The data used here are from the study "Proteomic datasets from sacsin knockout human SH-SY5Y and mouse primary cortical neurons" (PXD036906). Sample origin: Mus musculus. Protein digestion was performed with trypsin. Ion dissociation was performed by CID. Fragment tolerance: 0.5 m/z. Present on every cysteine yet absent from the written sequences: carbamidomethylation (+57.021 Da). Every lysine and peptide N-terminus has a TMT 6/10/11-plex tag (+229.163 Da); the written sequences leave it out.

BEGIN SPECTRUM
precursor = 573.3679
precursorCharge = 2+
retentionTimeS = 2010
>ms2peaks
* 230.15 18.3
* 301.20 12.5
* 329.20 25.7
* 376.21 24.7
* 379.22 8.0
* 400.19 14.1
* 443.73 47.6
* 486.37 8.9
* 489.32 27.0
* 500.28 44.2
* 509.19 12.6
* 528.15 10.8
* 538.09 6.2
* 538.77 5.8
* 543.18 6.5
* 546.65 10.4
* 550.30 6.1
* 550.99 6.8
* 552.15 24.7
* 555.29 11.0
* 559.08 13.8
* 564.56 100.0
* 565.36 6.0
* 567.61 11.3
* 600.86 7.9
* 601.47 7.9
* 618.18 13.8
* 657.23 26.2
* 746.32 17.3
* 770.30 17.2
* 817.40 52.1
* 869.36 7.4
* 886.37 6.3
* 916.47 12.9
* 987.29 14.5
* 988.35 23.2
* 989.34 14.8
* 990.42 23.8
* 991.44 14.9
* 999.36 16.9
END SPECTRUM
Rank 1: VAAGELK
Confidence in the match: good, 95%
Competing matches: none in contention
Mods: only the fixed ones | Molecular formula: C46[13C]8H94N10[15N]2O14 | Calculated mass: 1144.7222 Da | Protein: Histone deacetylase 5 (Hdac5, Q9Z2V6) | Taxon: Mus musculus | Observed mass: 1144.721 Da | Order not shown by the fragments: A3-G4
Fragment matches:
301.20  a(1)
329.20  b(1)
376.21  y(1)
400.19  b(2)
489.32  y(2)
500.28  a(4)
528.15  b(4)
564.56  p-H2O++
601.47  y(3)-NH3
618.18  y(3)
657.23  b(5)
746.32  y(5)
770.30  b(6)
817.40  y(6)